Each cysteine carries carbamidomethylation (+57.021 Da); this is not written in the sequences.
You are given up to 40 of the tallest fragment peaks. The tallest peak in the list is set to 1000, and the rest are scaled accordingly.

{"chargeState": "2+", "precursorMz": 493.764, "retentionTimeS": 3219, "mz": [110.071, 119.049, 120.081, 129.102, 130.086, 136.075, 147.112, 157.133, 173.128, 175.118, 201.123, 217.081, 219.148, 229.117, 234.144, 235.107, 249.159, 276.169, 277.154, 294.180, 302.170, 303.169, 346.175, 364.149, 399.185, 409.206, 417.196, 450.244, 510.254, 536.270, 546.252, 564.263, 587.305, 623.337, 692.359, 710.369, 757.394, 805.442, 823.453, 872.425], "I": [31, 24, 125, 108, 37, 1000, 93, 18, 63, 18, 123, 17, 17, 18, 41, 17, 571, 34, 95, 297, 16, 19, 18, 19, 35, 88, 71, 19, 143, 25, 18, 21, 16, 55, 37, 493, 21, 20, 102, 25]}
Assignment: YLSLTDFK - 99%
Theoretical neutral mass: 985.5120 Da
Share of listed intensity explained: 91%
Bond coverage: 7 of 7
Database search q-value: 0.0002
Precursor neutral mass: 985.513 Da
Peak assignments:
  120.081 Imm-F
  129.102 y1-H2O
  130.086 y1-NH3
  136.075 Imm-Y
  147.112 y1
  173.128 internal-LS-CO
  201.123 internal-LS
  217.081 internal-TD
  249.159 a2
  276.169 y2-H2O
  277.154 b2
  294.180 y2
  302.170 internal-SLT
  303.169 y5-H2O^2
  346.175 b3-H2O
  364.149 internal-TDF
  409.206 y3
  417.196 internal-SLTD
  510.254 y4
  623.337 y5
  692.359 y6-H2O
  710.369 y6
  805.442 y7-H2O
  823.453 y7

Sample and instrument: The specimen is from Actinia fragacea. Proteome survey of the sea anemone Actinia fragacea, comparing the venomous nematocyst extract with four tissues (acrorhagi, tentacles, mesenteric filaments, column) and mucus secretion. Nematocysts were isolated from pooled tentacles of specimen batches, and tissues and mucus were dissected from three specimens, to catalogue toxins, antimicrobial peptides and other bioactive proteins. Experimental condition: material: nematocysts; extract: SDT buffer protein extract, trypsin digest. Proteins were digested with trypsin. The mass spectrometer was Q Exactive HF.